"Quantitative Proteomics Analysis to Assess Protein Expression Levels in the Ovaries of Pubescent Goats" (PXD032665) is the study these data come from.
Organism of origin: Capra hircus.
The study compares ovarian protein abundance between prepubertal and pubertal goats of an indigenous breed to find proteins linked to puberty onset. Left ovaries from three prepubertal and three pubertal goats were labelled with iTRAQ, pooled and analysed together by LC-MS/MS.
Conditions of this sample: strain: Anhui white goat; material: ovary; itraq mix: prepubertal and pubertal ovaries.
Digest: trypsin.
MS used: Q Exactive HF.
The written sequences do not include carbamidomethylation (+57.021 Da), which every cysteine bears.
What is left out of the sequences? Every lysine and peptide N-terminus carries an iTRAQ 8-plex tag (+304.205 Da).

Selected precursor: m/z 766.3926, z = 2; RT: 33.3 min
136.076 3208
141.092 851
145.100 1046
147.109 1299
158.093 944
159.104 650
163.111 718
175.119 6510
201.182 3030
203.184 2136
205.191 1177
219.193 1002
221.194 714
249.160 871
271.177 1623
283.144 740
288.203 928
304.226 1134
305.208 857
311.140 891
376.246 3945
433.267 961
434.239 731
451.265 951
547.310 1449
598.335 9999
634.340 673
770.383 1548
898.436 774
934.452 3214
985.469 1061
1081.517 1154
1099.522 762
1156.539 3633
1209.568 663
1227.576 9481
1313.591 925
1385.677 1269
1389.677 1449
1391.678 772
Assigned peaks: immonium Y (136.08), y(1)-NH3+ (158.09), y(1)+ (175.12), y(2)-NH3+ (271.18), internal-FY-CO (283.14), y(2)+ (288.20), internal-FY (311.14), b(1)+ (376.25), b(2)+ (433.27), y(3)-NH3+ (434.24), y(3)+ (451.27), b(3)+ (547.31), y(4)+ (598.34), b(4)+ (634.34), y(6)+ (770.38), y(7)+ (898.44), b(7)+ (934.45), y(8)+ (985.47), b(8)+ (1081.52), y(9)+ (1099.52), y(10)+ (1156.54), b(9)-NH3+ (1227.58)
Best match: AGNSQGDFYIR 99%
Precursor error: -1.8 ppm; Organism: Capra hircus; Residues whose order the peaks leave open: G6-D7